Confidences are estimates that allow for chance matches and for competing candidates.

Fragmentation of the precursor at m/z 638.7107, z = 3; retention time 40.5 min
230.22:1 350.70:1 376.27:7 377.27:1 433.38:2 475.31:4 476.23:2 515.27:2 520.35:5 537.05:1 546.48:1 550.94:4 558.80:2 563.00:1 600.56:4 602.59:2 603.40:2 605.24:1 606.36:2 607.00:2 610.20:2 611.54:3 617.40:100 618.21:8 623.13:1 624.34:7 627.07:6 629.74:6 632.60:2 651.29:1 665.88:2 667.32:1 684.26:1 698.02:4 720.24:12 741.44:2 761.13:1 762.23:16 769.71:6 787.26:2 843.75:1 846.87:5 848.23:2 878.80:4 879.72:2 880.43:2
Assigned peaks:
376.27 → y1
433.38 → y2
520.35 → y3
624.34 → b7(2+)
698.02 → b8(2+)
377.27 → y1 13C
Top hit: [+229.1629]-LK[+229.1629]PTMAFM[+15.9949]SGK[+229.1629]
Certainty: good
Modifications: a TMT 6/10/11-plex tag on the N-terminus, a TMT 6/10/11-plex tag on K2, oxidation on M8 and a TMT 6/10/11-plex tag on K11
Elemental formula: C78[13C]12H151N16[15N]3O21S2
Calculated monoisotopic mass: 1913.1087 Da
Intensity explained: 11%
Backbone bonds with an ion: 4 of 10
Protein's organism: Mus musculus
Observed mass: 1913.110 Da
Residues whose order the peaks leave open: L1-F7

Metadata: Organism(s): Mus musculus. Sample conditions: material: liver; strain: Collaborative Cross inbred strains (mixed); mixed: 10 Collaborative Cross mice of both sexes plus pooled reference channel. Proteolysis: trypsin. Spectra were acquired by CID fragmentation; the instrument was Orbitrap Fusion Lumos. MS2 resolution: low (0.5 m/z tolerance).